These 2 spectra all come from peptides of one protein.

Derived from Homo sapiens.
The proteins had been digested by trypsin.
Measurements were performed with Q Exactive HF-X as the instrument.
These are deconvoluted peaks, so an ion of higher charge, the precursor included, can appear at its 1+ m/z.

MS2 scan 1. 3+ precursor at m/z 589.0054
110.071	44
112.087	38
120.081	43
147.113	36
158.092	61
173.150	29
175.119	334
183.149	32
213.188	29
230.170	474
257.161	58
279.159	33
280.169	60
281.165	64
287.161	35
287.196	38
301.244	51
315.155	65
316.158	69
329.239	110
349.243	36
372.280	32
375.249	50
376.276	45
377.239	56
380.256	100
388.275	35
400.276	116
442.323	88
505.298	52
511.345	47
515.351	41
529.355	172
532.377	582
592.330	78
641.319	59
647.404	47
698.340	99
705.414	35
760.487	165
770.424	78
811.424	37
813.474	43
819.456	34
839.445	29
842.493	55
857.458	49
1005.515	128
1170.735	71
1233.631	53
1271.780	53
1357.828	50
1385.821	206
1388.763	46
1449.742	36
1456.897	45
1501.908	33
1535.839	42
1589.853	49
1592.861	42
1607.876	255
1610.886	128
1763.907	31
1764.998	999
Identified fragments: y(1) 175.119; y(2) 532.377; y(3) 647.404; y(4) 760.487; y(10) 1388.763; b(1) 377.239; b(2) 505.298; b(3) 592.330; b(4) 705.414; b(5) 819.456; b(7) 1005.515; b(9) 1233.631; y(1)-NH3 158.092; y(2)-NH3 515.351; a(1) 349.243; precursor 1764.998; R-NH3 immonium 112.087; F immonium 120.081; whole tag 230.170
Best hit: [TMT6plex]-FQSLNADIN[Deamidated]K[TMT6plex]R
P(correct): 99%

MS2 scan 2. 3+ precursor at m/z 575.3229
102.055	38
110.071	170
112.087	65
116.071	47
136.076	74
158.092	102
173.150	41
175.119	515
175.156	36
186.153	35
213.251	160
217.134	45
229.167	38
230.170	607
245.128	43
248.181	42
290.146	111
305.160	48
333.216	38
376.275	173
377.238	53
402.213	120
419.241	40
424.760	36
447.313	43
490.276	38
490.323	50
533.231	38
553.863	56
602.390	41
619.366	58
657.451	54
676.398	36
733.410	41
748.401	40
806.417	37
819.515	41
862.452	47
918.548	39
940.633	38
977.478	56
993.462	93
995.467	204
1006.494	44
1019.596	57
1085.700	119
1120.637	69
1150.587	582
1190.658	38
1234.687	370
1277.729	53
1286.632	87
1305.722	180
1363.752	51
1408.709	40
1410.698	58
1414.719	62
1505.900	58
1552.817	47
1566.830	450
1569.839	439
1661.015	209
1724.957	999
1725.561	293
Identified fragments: y(1) 175.119; y(3) 419.241; y(4) 490.276; y(7) 806.417; y(9) 1006.494; y(10) 1363.752; b(4) 918.548; b(5) 1019.596; b(6) 1120.637; b(7) 1234.687; b(8) 1305.722; y(1)-NH3 158.092; y(2)-NH3 305.160; y(3)-NH3 402.213; a(1) 333.216; a(3) 819.515; a(8) 1277.729; E immonium 102.055; R-NH3 immonium 112.087; whole tag 230.170
Best hit: [TMT6plex]-MK[TMT6plex]EATTNAPFR
P(correct): 99%

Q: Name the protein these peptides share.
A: Leukocyte elastase inhibitor (SERPINB1, P30740).

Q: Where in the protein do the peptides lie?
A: FQSLNADINKR (70-80), MKEATTNAPFR (176-186).

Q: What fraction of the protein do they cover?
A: Together they cover 22 out of 379 residues (6%).